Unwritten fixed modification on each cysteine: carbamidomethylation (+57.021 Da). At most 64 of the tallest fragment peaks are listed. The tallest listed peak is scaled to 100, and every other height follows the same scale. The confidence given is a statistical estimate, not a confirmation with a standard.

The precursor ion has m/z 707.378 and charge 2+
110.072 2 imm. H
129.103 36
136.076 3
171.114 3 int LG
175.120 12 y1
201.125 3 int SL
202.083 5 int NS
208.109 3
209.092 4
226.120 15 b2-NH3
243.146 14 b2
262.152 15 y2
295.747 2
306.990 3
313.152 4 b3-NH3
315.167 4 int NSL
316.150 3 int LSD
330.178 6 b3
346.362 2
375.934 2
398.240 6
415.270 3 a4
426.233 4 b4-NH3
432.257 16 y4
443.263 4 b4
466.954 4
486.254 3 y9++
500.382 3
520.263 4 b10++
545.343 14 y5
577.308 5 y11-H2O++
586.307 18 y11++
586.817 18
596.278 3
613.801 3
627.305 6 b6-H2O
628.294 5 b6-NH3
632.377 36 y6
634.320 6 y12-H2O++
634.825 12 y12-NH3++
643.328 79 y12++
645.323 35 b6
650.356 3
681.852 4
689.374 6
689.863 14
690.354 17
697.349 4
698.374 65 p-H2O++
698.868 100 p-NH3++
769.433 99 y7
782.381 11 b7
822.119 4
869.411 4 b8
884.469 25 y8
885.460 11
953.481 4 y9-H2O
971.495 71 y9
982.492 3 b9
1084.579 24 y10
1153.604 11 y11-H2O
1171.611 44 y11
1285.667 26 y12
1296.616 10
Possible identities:
1. KNSLSDHSLGISR - very high, 99%
Molecular formula: C58H100N20O21
Monoisotopic mass: 1412.7372 Da
Matched intensity: 83%
Bond coverage: 12 of 12
Species: Homo sapiens
Neutral mass: 1412.741 Da
Order not shown by the fragments: none

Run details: This sample is of Homo sapiens origin. The digest was prepared with trypsin. Method used for fragmentation: HCD.